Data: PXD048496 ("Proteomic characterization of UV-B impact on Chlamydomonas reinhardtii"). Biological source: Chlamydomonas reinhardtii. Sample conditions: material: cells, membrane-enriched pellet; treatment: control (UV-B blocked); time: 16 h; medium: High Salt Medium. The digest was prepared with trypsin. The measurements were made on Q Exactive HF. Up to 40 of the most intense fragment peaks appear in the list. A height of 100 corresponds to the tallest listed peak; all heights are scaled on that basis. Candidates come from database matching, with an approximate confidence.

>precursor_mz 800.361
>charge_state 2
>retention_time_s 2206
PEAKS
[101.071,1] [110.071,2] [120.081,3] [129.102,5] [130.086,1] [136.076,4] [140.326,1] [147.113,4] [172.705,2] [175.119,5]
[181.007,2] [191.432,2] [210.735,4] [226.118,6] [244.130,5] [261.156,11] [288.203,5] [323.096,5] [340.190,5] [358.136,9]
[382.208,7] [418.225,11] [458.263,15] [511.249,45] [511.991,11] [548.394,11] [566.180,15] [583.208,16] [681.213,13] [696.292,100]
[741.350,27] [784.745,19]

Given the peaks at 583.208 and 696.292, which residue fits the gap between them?
The step is 113.084; leucine or isoleucine (L/I) has residue mass 113.084 and matches it.

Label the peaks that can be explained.
y1 +K 147.113, y2 +N 261.156, y4 +SY 511.249, y6 +MV 741.350, b5 583.208, b6 +L 696.292, y1-H2O 129.102, y1-NH3 130.086, y2-NH3 244.130, b3-H2O 323.096, b5-NH3 566.180, internal DNQ 358.136, Imm-Q 101.071, Imm-Y 136.076

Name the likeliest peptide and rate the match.
#1 (pyro)-QDNQNLYMVSYNK (0.99)